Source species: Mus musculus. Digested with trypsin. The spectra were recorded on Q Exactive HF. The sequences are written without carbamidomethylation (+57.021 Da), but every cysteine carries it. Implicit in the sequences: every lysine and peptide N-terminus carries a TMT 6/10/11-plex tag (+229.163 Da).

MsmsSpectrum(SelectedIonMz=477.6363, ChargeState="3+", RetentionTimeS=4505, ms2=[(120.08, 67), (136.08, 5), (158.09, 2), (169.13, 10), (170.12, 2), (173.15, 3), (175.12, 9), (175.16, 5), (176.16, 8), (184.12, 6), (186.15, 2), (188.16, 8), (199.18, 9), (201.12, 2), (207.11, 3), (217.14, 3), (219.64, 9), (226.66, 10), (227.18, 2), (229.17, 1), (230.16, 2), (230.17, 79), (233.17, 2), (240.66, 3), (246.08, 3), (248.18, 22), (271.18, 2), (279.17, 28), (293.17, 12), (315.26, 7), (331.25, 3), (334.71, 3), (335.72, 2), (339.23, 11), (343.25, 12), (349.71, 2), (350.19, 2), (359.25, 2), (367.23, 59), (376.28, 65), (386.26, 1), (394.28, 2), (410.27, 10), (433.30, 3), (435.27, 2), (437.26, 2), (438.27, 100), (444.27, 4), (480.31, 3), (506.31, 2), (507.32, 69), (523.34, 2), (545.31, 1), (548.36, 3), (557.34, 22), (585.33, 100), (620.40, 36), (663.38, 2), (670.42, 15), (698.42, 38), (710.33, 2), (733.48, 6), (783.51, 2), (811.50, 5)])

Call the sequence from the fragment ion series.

A neutral mass of 1429.887 Da follows from the precursor at m/z 477.6363 with charge 3+.

y fragments, read from the C-terminus, starting with one water and one proton (19.018):
y1 376.28: +357.26 = K(+229.16)
y2 507.32: +131.04 = M
y3 620.40: +113.08 = L/I
y4 733.48: +113.08 = L/I
Taking the last y ion from MH+ leaves 697.41 = an unassigned stretch

Take a proton (1.007) as the start and read the b series from the N-terminus:
b1 367.23: +366.22 = H with the terminal +229.16
b2 438.27: +71.04 = A
b3 585.33: +147.06 = F
b4 698.42: +113.09 = L/I
b5 811.50: +113.08 = L/I
Subtract the last b ion from the whole peptide (MH+, less water): 601.38 = an unassigned stretch

The matching peptide is HAFLILMK; 1429.889 Da is its calculated mass. Note that the steps do not separate L from I.

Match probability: 99%
Fragment matches:
Imm-F	120.08
b1²⁺	184.12
int LI-CO	199.18
b2²⁺	219.64
int LI	227.18
intact tag	230.17
b3²⁺	293.17
a1	339.23
b4²⁺	349.71
y1-NH3	359.25
b1	367.23
y1	376.28
a2	410.27
b2	438.27
y2	507.32
a3	557.34
b3	585.33
y3	620.40
a4	670.42
b4	698.42
y4	733.48
a5	783.51
b5	811.50